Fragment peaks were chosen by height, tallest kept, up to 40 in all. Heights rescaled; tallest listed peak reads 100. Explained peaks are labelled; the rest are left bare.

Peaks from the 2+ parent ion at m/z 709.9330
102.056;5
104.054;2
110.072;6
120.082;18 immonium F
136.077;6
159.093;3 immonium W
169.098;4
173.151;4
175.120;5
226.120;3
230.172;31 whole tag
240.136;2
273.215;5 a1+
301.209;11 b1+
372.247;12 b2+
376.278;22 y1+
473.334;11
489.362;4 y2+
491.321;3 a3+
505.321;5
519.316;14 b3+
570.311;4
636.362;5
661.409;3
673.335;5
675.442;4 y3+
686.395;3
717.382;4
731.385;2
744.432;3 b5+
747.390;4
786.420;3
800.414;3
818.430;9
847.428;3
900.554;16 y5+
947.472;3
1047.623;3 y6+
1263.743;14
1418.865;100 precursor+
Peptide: (tmt)-AAFPQWLK(tmt)
Probability correct: 99%
Other contenders: none found
Elemental formula: C64[13C]8H109N13[15N]2O14
Theoretical neutral mass: 1417.8488 Da
Share of listed intensity explained: 68%
Bond coverage: 6 of 7
Source protein: Phosphogluconate dehydratase (edd2, Q0JY25)
Species: Cupriavidus necator
Order not fixed by the main ion series: P4-Q5

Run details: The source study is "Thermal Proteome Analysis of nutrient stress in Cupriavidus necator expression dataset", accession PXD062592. Organism of origin: Cupriavidus necator H16. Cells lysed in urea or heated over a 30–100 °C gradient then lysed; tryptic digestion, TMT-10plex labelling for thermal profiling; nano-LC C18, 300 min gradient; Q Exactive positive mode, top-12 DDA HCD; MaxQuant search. Sample conditions: strain: H16; material: cells. Cleavage enzyme: trypsin. Acquisition was done on Q Exactive. Peaks come from MaxQuant's processed lists, in which most multiply charged fragments are given as 1+.